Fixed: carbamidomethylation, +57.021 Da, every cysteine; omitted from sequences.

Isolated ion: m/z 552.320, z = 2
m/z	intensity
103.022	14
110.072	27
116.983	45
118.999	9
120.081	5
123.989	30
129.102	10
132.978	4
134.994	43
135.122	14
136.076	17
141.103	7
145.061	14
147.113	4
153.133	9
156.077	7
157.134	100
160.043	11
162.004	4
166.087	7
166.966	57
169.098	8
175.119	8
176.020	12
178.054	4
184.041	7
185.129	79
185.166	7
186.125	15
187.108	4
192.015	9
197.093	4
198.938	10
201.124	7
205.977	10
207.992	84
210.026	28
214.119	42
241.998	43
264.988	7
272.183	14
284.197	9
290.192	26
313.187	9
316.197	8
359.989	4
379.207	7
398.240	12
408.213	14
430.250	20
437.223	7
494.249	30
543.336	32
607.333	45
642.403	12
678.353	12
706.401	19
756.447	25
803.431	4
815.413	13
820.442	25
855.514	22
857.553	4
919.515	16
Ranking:
* AIVNVIGM(+15.99)HK(+6.02) (confident, 99%)
PTMs: oxidation on M8 and a heavy SILAC label on K10 | Calculated mass: 1102.6264 Da | Share of listed intensity explained: 45% | Cleavages seen: 8 of 9 | Taxon: Mus musculus | Neutral mass: 1102.625 Da | Residues whose order the peaks leave open: A1-I2
Assignments: y1 153.133 | y2 290.192 | y3 437.223 | y4 494.249 | y5 607.333 | y6 706.401 | y7 820.442 | y8 919.515 | b2 185.129 | b3 284.197 | b4 398.240 | y1-H2O 135.122 | y2-H2O 272.183 | y4-CH4SO 430.250 | y5-CH4SO 543.336 | y6-CH4SO 642.403 | y7-CH4SO 756.447 | y8-CH4SO 855.514 | a2 157.134 | internal-VNV 313.187 | immonium H 110.072

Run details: The material is from Mus musculus. Experimental condition: material: embryonic stem cells; silac mix: Tet1 FLAG IP (light) vs empty vector IP (heavy). Digested with trypsin. Setup: LTQ Orbitrap Velos, HCD.